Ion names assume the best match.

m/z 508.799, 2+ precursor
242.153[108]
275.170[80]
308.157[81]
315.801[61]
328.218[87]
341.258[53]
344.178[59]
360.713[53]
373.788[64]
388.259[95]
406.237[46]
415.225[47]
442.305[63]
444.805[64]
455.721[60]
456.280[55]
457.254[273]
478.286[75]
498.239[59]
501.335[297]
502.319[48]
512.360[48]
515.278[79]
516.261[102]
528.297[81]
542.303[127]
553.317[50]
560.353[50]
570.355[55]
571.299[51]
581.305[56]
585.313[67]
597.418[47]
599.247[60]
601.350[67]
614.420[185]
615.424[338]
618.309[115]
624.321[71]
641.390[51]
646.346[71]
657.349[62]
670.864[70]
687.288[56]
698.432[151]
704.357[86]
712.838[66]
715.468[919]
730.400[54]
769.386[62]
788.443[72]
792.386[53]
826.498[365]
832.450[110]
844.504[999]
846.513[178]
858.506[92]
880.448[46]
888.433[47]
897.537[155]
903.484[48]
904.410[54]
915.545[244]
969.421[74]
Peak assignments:
ion	m/z
y2	275.170
y3	388.259
y4	501.335
y5	614.420
y6	715.468
y7	844.504
y8	915.545
b5	516.261
y6-NH3	698.432
y7-H2O	826.498
y8-H2O	897.537
internal-ETL	344.178
Sequence: TAETLLLQK
Assignment confidence: 99%
Could also be: nothing close
Formula: C45H81N11O15 | Calculated mass: 1015.5914 Da | Matched intensity: 48% | Cleavages seen: 7 of 8 | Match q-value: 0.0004 | Precursor neutral mass: 1015.583 Da | Order not fixed by the main ion series: Q8-K9

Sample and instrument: Proteolytic enzyme: trypsin. The mass spectrometer used for acquisition was timsTOF Pro.